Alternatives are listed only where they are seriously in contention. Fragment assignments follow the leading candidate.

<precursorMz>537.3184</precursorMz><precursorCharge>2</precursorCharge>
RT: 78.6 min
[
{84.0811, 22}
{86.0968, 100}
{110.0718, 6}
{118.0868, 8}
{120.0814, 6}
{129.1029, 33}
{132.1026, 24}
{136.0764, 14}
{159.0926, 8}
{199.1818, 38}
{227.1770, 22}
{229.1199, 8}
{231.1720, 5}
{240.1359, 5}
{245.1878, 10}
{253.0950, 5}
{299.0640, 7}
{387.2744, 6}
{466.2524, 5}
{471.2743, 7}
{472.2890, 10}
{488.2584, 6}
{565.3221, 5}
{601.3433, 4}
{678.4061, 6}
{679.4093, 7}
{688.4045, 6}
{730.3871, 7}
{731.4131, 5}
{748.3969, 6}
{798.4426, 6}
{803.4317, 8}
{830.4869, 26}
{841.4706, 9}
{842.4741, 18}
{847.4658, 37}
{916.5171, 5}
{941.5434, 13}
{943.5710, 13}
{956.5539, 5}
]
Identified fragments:
84.0811 → immonium K-NH3
86.0968 → immonium L/I
118.0868 → y1
199.1818 → a2
227.1770 → b2
229.1199 → y2-H2O
488.2584 → VEKM internal
601.3433 → y5-H2O
730.3871 → y6-H2O
748.3969 → y6
847.4658 → y7
956.5539 → b8
Call: LIVEKMLEV (prob. 0.90)
Monoisotopic mass: 1072.6202 Da | Share of listed intensity explained: 49% | Bond coverage: 3 of 8 | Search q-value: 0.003 | Species: Homo sapiens | Residues the ladder does not order: E4-E8

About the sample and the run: organism=Homo sapiens. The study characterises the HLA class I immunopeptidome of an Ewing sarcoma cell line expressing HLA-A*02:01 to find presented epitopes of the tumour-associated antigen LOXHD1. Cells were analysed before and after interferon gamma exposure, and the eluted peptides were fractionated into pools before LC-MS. Experimental condition: run type: fraction series; strain: SK-N-MC expressing HLA-A*02:01; material: cells; health: Ewing sarcoma; treatment: interferon gamma; dose: 100 IU/mL; time: 24 h; extract: HLA class I peptides (bb7.2 immunoprecipitation); fraction: 9. The peptides under study were measured in the absence of a protease digestion step. Recorded with HCD fragmentation (instrument: Orbitrap Fusion).